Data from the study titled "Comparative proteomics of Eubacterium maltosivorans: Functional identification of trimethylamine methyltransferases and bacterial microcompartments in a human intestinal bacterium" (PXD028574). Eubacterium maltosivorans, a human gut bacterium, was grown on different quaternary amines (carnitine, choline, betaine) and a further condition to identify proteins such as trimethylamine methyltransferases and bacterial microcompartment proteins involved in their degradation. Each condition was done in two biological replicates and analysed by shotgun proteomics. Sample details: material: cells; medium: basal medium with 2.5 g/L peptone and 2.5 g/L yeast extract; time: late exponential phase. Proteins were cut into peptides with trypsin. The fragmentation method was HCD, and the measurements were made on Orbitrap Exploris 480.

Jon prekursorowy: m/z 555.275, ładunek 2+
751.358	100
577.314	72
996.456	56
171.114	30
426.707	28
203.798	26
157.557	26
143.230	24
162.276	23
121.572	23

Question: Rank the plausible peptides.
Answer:
1. LGSTC[+71.0371]TGMIR - good

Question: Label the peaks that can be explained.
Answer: 171.114: b2; 426.707: y7++; 577.314: y5; 751.358: y6; 996.456: y9

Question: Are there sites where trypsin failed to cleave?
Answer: No site was missed.

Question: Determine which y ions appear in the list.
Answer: y5, y6, y7 and y9.

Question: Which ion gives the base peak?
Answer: m/z 751.358, ion y6, the last 6 residues (CTGMIR), charge 1+.